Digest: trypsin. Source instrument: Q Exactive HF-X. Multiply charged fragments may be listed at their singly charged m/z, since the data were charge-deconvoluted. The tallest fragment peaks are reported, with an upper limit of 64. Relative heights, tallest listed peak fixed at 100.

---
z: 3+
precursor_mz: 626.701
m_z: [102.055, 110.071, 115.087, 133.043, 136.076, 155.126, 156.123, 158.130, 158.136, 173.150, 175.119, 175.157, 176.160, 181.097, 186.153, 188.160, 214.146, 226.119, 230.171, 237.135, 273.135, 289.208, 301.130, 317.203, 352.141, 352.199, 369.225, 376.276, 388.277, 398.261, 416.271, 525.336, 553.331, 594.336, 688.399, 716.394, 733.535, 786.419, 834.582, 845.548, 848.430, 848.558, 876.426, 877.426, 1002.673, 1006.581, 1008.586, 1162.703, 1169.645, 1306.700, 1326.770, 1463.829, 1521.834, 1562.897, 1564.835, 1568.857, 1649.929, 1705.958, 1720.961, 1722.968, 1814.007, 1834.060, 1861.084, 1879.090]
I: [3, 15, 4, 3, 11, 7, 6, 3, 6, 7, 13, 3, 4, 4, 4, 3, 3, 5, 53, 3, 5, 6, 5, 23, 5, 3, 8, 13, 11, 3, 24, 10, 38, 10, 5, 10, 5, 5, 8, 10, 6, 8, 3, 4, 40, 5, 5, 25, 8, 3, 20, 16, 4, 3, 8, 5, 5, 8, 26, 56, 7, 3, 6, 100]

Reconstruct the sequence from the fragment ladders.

The neutral mass calculated from the precursor m/z 626.701 and charge 3+ is 1877.081 Da.

y series read C-terminus first; origin at water plus a proton (19.018):
y1 376.276: +357.258 = K(+229.16)
y2 733.535: +357.259 = K(+229.16)
y3 834.582: +101.047 = T
y5 1002.673: +168.091 = perhaps A + P (order unknown)
y6 1162.703: +160.030 = C(+57.02)
Final y -> MH+: 715.39 = an unread stretch

From the N-terminus, the b series, with one proton (1.007) as its origin:
b1 317.203: +316.196 = S with the terminal +229.16
b2 416.271: +99.068 = V
b3 553.331: +137.060 = H
b4 716.394: +163.063 = Y
b5 876.426: +160.032 = C(+57.02)

Reading, N- to C-terminus: [+229.1629]-SVHYC[+57.0215]{168.091}TK[+229.1629]K[+229.1629] (unresolved stretches are given as masses).

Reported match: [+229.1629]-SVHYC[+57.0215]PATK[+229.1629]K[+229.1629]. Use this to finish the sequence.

168.091 = PA (calculated 168.090)
The whole peptide comes to 1877.080 Da, against 1877.081 measured.

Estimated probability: 0.99
Marked peaks: immonium H 110.071, immonium C(cam) 133.043, immonium Y 136.076, intact tag 230.171, a1 289.208, b1 317.203, y1 376.276, a2 388.277, b2-H2O 398.261, b2 416.271, a3 525.336, b3 553.331, a4 688.399, b4 716.394, y2 733.535, y3 834.582, a5 848.430, b5 876.426, y5 1002.673, y6 1162.703